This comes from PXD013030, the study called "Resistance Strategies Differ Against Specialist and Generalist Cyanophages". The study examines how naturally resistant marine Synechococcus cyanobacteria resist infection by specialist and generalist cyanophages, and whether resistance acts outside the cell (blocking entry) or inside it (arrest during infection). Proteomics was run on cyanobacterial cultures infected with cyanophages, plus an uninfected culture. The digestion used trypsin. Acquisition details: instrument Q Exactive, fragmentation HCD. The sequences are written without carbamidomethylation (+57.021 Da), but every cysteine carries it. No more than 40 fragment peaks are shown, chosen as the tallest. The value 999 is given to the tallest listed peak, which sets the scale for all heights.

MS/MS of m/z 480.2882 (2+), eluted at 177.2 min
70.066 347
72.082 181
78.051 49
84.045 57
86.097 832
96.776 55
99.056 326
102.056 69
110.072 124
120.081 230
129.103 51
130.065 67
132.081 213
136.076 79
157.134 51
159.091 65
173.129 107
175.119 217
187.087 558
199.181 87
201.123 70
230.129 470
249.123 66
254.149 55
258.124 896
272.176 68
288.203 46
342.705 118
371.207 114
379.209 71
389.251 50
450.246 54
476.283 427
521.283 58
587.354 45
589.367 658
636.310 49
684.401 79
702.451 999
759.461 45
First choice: AWLISTLR [99%]
Calculated monoisotopic mass: 958.5600 Da
Explained intensity: 60%
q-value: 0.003
Neutral mass: 958.562 Da
Termini: one end was not made by the enzyme
Order not fixed by the main ion series: A1-W2
Fragment matches: 86.097 [immonium L/I], 159.091 [immonium W], 173.129 [internal IS-CO], 175.119 [y1], 201.123 [internal IS], 230.129 [a2], 258.124 [b2], 288.203 [y2], 371.207 [b3], 389.251 [y3], 476.283 [y4], 589.367 [y5], 702.451 [y6]